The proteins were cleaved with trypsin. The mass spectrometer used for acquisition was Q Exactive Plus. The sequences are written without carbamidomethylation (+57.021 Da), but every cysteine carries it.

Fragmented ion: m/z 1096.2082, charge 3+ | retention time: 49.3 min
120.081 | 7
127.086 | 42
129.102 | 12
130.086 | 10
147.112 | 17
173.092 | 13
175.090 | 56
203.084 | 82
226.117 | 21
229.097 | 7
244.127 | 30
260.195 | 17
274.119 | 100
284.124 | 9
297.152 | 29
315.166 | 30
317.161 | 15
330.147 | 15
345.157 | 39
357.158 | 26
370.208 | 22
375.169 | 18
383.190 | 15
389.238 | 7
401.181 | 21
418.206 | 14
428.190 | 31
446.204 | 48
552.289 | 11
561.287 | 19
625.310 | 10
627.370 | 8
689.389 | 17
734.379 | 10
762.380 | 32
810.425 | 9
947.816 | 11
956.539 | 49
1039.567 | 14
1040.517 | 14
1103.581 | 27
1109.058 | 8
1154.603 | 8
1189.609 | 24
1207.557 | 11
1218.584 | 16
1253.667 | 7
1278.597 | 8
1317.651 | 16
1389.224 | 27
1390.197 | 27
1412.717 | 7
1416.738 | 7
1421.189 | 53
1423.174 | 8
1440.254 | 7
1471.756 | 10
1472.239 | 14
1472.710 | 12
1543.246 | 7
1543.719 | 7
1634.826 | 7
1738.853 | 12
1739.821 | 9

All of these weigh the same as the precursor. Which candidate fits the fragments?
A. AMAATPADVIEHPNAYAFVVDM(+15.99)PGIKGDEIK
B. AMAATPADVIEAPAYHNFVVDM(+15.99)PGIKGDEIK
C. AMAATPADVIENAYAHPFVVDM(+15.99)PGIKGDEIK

A
Matched b and y ions per candidate: 21 for A, 19 for B and 18 for C.

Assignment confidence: 99%
Peaks accounted for: 120.081 Imm-F; 129.102 y1-H2O; 130.086 y1-NH3; 147.112 y1; 173.092 int(AT); 175.090 a2; 203.084 b2; 244.127 y4-NH3²⁺; 260.195 y2; 274.119 b3; 284.124 int(PAD); 317.161 a4; 345.157 b4; 375.169 int(MAAT); 383.190 int(PADV); 389.238 y3; 418.206 a5; 428.190 b5-H2O; 446.204 b5; 552.289 y10²⁺; 561.287 y5; 689.389 y6; 956.539 y9; 1039.567 y10-CH4SO; 1040.517 y19²⁺; 1103.581 y10; 1109.058 y20²⁺; 1154.603 y11-CH4SO; 1207.557 b12; 1218.584 y11; 1253.667 y12-CH4SO; 1317.651 y12; 1412.717 y26-NH3²⁺; 1416.738 y13; 1421.189 y26²⁺; 1471.756 y27²⁺; 1472.710 b15-NH3; 1634.826 y15